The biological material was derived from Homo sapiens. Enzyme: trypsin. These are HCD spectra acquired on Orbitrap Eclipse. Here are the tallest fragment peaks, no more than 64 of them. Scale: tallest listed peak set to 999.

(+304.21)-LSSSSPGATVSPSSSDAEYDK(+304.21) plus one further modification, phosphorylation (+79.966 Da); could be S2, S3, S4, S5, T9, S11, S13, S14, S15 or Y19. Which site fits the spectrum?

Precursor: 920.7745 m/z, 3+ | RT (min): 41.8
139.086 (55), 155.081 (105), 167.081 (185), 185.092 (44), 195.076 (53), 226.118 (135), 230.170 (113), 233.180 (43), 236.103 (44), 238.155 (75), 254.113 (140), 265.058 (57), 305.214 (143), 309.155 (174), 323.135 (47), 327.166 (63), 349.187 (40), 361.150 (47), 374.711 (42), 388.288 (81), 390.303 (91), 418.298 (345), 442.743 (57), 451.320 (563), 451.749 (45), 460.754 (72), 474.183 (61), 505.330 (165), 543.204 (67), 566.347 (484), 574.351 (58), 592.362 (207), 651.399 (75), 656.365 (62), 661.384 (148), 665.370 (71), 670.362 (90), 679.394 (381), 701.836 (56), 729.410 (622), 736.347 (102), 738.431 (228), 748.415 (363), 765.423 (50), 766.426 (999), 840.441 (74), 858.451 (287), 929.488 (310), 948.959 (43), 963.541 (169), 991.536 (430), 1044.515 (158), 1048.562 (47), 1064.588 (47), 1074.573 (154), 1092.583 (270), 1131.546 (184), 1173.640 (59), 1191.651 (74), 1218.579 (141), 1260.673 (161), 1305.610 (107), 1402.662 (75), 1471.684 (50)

S11 fits b9 at 1092.583 and b10 at 1191.651; the alternative, T9, fails to. When tested against y10++ at 701.836, y9 at 1305.610 and y10 at 1402.662, the placement at S11 holds and the placement at S13 does not. Evidence: y8 at 1218.579, y9 at 1305.610 and y10 at 1402.662. Fits S11. Does not fit S14. The modification is placed on S11, which gives (+304.21)-LSSSSPGATVS(+79.97)PSSSDAEYDK(+304.21).

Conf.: secure
Peaks accounted for:
y1 451.320
y2 566.347
y3 729.410
y4 858.451
y5 929.488
y6 1044.515
y7 1131.546
y8 1218.579
y9 1305.610
y10 1402.662
y10++ 701.836
b1 418.298
b2 505.330
b3 592.362
b4 679.394
b5 766.426
b8 991.536
b9 1092.583
b10 1191.651
y4-H2O 840.441
y11-H3PO4 1471.684
y11-H3PO4++ 736.347
y16-H3PO4++ 948.959
b3-H2O 574.351
b4-H2O 661.384
b5-H2O 748.415
b9-H2O 1074.573
b10-H2O 1173.640
b11-H3PO4 1260.673
a1 390.303
a4 651.399
a5 738.431
a8 963.541
a9 1064.588
int(PG) 155.081
int(SP-H2O) 167.081
int(SP) 185.092
int(PGA) 226.118
int(S(+79.97)P) 265.058
int(PGAT) 327.166
int(PSSSD) 474.183
tag ion 305.214